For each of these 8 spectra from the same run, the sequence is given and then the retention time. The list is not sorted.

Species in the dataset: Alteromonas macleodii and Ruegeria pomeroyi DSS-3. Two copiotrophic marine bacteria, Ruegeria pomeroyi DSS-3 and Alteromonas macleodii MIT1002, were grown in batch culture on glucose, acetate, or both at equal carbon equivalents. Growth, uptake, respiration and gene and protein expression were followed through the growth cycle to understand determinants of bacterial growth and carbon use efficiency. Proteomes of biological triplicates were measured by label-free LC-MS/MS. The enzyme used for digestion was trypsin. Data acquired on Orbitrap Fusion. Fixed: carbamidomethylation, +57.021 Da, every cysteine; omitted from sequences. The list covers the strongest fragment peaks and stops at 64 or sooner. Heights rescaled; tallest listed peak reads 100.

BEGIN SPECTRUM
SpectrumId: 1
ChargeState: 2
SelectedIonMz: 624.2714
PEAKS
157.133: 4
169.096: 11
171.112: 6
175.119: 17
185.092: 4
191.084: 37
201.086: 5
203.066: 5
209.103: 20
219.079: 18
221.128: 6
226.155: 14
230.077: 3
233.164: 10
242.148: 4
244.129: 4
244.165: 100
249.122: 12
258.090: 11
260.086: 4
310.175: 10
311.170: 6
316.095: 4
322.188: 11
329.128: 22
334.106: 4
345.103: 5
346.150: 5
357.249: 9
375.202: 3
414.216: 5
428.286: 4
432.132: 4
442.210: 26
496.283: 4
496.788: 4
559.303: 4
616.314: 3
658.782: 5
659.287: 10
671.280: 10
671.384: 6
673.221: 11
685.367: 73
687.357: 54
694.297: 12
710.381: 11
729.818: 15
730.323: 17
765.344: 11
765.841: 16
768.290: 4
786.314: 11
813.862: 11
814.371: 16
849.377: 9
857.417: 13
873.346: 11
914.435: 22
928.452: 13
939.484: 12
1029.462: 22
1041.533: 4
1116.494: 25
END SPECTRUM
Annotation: 244.165 (y2); 357.249 (y3); 428.286 (y4); 685.367 (y6); 857.417 (y8); 914.435 (y9); 1029.462 (y10); 1116.494 (y11); 219.079 (b2); 334.106 (b3); 226.155 (y2-H2O); 316.095 (b3-H2O); 191.084 (a2); 230.077 (int DGG); 260.086 (int SDG); 329.128 (int PCA); 345.103 (int DGGD); 442.210 (int PCAL)
Plausible peptides:
1. MSDGGDPCALPK 99%
Eluted at 53.8 min

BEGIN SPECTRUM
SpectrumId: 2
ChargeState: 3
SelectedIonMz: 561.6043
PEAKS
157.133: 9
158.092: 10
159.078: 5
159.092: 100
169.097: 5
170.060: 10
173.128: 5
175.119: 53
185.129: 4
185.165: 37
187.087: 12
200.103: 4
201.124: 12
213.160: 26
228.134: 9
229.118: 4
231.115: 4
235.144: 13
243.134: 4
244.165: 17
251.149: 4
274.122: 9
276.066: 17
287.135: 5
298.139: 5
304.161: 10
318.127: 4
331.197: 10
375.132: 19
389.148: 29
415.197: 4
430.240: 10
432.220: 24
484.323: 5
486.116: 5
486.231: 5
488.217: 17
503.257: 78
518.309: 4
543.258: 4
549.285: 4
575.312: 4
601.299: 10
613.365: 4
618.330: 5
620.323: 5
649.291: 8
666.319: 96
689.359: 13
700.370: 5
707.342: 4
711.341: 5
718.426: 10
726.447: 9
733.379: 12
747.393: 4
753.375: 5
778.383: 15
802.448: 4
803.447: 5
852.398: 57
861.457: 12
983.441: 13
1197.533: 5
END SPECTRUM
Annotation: 175.119 (y1); 304.161 (y2); 432.220 (y3); 503.257 (y4); 666.319 (y5); 852.398 (y6); 983.441 (y7); 1197.533 (y9); 213.160 (b2); 601.299 (b5); 700.370 (b6); 158.092 (y1-NH3); 287.135 (y2-NH3); 415.197 (y3-NH3); 486.231 (y4-NH3); 649.291 (y5-NH3); 185.165 (a2); 200.103 (int AQ); 231.115 (int VM); 274.122 (int LC); 276.066 (int CD); 318.127 (int MW); 375.132 (int CDV); 389.148 (int LCD); 488.217 (int VLCD); 159.092 (imm(W))
Plausible peptides:
1. LVLCDVMWYAQER 99%
Probable co-eluting peptide: NAHLGVDAVINMLSPK/3 at m/z 560.30, with 244.165 (y2); 331.197 (y3); 707.342 (b7); 778.383 (b8); 802.448 (y7)
Eluted at 119.2 min

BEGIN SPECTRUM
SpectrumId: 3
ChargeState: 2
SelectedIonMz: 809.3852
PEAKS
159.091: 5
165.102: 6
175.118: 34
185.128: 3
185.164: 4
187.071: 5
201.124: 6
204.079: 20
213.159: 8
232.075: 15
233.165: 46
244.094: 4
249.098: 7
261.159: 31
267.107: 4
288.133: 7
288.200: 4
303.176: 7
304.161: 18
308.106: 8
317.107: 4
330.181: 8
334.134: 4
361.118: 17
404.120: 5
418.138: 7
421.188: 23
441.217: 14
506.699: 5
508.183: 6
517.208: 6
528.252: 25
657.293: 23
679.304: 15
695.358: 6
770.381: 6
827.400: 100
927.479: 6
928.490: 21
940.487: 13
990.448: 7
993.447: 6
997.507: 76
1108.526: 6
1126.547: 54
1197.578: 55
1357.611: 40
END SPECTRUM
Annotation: 175.118 (y1); 304.161 (y2); 441.217 (y3); 528.252 (y4); 657.293 (y5); 770.381 (y6); 827.400 (y7); 940.487 (y8); 997.507 (y9); 1126.547 (y10); 1197.578 (y11); 1357.611 (y12); 679.304 (y12 2+); 261.159 (b2); 421.188 (b3); 1108.526 (y10-H2O); 233.165 (a2); 187.071 (int EG); 204.079 (int CA-CO); 232.075 (int CA); 249.098 (int HE-H2O); 267.107 (int HE); 308.106 (int FC); 361.118 (int CAE); 418.138 (int CAEG); 508.183 (int FCAE)
Plausible peptides:
1. IFCAEGLGLESHER 99%
Eluted at 80.3 min

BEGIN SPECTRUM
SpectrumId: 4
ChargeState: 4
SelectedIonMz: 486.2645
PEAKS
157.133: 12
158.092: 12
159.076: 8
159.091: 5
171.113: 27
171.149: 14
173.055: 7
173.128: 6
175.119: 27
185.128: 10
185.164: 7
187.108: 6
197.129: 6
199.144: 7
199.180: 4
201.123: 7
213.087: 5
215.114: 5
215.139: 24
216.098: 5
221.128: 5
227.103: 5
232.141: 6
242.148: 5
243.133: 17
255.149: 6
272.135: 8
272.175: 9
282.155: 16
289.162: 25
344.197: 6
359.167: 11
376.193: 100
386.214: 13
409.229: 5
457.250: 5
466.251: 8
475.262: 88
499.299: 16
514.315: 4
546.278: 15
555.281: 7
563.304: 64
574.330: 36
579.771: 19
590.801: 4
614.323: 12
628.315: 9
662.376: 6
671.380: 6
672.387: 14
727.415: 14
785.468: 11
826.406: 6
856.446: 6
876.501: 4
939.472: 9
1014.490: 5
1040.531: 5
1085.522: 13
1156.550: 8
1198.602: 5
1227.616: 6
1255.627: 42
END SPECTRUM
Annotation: 175.119 (y1); 232.141 (y2); 289.162 (y3); 376.193 (y4); 475.262 (y5); 574.330 (y6); 171.113 (b2); 242.148 (b3); 826.406 (b8); 1040.531 (b10); 1198.602 (b12); 1255.627 (b13); 628.315 (b13 2+); 158.092 (y1-NH3); 215.114 (y2-NH3); 272.135 (y3-NH3); 359.167 (y4-NH3); 457.250 (y5-H2O); 727.415 (y8-NH3); 555.281 (b11-H2O 2+); 590.801 (b12-H2O 2+); 159.076 (int AS); 171.149 (int VV-CO); 187.108 (int VS); 197.129 (int LT-H2O); 199.144 (int VV); 215.139 (int LT); 216.098 (int SAG); 227.103 (int PE); 243.133 (int EL)
Plausible peptides:
1. VAASDRPELTSAGIVVSGGR 99%
Eluted at 76.4 min

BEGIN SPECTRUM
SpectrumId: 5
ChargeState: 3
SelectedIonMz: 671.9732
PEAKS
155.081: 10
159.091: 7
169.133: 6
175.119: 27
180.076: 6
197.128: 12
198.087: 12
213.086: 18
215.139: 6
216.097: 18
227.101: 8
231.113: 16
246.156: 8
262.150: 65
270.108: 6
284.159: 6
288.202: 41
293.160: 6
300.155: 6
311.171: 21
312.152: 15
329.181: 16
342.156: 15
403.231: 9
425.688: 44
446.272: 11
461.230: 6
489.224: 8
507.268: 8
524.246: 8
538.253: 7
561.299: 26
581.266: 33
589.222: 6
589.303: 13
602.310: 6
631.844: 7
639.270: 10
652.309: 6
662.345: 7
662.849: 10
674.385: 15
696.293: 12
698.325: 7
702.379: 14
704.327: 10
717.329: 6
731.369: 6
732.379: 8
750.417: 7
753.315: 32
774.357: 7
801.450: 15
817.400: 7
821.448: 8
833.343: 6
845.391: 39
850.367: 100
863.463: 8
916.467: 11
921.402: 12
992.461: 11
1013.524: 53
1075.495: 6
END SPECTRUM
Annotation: 175.119 (y1); 262.150 (y2); 524.246 (y4); 581.266 (y5); 696.293 (y6); 753.315 (y7); 850.367 (y8); 425.688 (y8 2+); 921.402 (y9); 342.156 (b3); 489.224 (b4); 602.310 (b5); 717.329 (b6); 774.357 (b7); 845.391 (b8); 992.461 (b9); 833.343 (y8-NH3); 1075.495 (b10-H2O); 538.253 (b10-H2O 2+); 461.230 (a4); 817.400 (a8); 155.081 (int PG); 270.108 (int PGD); 589.222 (int PGDGFD)
Plausible peptides:
1. FGHFIDGAFTAPGDGFDSR 99%
Eluted at 101.6 min

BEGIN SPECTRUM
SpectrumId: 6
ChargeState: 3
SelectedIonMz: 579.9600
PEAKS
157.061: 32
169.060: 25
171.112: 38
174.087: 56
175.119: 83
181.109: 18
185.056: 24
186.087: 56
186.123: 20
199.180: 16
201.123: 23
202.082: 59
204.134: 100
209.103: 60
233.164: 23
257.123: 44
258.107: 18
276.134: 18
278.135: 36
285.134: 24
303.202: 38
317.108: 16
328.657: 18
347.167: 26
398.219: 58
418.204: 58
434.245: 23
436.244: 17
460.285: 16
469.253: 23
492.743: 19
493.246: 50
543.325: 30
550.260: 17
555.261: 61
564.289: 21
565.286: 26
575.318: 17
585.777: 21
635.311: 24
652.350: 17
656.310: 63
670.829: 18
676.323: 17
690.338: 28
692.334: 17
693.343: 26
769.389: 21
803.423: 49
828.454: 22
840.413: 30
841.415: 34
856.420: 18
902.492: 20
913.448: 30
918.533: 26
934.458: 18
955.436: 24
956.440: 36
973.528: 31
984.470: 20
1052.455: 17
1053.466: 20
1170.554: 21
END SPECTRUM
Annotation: 175.119 (y1); 347.167 (y3); 174.087 (y3 2+); 418.204 (y4); 555.261 (y5); 278.135 (y5 2+); 656.310 (y6); 328.657 (y6 2+); 769.389 (y7); 856.420 (y8); 913.448 (y9); 492.743 (y10 2+); 550.260 (y11 2+); 1170.554 (y12); 585.777 (y12 2+); 635.311 (y13 2+); 670.829 (y14 2+); 493.246 (y15 3+); 398.219 (b3); 469.253 (b4); 233.164 (a2); 258.107 (int ADA)
Plausible peptides:
1. IFHAVADAGSLTHAGDR 99%
Probable co-eluting peptide: GQAVLDDTALR/2 at m/z 579.81, with 186.087 (b2); 257.123 (b3); 460.285 (y4); 575.318 (y5); 690.338 (y6); 803.423 (y7); 902.492 (y8); 973.528 (y9)
Eluted at 68.1 min

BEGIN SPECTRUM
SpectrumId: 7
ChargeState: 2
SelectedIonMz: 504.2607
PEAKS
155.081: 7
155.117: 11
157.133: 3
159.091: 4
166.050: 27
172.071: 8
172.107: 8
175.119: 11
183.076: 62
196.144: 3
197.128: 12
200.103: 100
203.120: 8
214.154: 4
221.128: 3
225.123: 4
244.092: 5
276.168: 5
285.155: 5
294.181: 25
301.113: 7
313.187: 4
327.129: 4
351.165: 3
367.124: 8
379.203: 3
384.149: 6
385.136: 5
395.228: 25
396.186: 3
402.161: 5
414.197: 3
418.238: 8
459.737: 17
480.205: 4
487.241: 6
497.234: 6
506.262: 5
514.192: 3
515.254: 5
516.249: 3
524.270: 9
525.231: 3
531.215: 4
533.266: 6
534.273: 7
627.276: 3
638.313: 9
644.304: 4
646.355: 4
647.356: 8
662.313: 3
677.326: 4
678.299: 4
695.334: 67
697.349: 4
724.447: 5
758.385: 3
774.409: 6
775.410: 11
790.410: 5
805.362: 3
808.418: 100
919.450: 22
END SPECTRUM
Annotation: 294.181 (y2); 395.228 (y3); 524.270 (y4); 638.313 (y5); 695.334 (y6); 808.418 (y7); 200.103 (b2); 313.187 (b3); 506.262 (y4-H2O); 677.326 (y6-H2O); 790.410 (y7-H2O); 919.450 (y8-NH3); 459.737 (y8-H2O 2+); 183.076 (b2-NH3); 172.107 (a2); 172.071 (int GN); 244.092 (int NE); 285.155 (int LGN); 301.113 (int GNE); 402.161 (int GNET); 414.197 (int LGNE)
Plausible peptides:
1. AQLGNETFK 99%
Probable co-eluting peptide: VMQIDAATR/2 at m/z 502.76, with 175.119 (y1); 276.168 (y2); 418.238 (y4); 533.266 (y5); 646.355 (y6); 774.409 (y7)
Eluted at 54.8 min

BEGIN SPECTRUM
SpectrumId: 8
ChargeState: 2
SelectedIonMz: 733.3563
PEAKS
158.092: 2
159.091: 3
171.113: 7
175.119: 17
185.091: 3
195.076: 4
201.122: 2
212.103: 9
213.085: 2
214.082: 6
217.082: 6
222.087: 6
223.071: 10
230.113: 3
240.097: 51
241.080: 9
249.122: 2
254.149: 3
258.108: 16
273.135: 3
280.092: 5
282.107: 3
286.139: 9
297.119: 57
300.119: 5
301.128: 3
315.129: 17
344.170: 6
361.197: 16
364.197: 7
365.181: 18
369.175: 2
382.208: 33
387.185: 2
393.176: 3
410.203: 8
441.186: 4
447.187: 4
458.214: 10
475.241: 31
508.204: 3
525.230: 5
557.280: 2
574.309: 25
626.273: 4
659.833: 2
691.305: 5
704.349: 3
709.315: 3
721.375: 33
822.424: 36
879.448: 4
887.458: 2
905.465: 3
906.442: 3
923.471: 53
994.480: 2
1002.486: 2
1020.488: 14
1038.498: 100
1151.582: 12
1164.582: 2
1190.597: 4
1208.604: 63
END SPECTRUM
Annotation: 175.119 (y1); 361.197 (y2); 475.241 (y3); 574.309 (y4); 721.375 (y5); 822.424 (y6); 923.471 (y7); 1038.498 (y8); 1151.582 (y9); 1208.604 (y10); 258.108 (b2); 315.129 (b3); 158.092 (y1-NH3); 344.170 (y2-NH3); 458.214 (y3-NH3); 557.280 (y4-NH3); 704.349 (y5-NH3); 905.465 (y7-H2O); 906.442 (y7-NH3); 1020.488 (y8-H2O); 1190.597 (y10-H2O); 659.833 (y11-H2O 2+); 240.097 (b2-H2O); 241.080 (b2-NH3); 297.119 (b3-H2O); 410.203 (b4-H2O); 525.230 (b5-H2O); 626.273 (b6-H2O); 230.113 (a2); 171.113 (int GI); 217.082 (int DT); 249.122 (int TF); 273.135 (int NW-CO); 286.139 (int GID); 301.128 (int NW); 387.185 (int GIDT); 159.091 (imm(W))
Plausible peptides:
1. EQGIDTTFVNWR 99%
Eluted at 99.6 min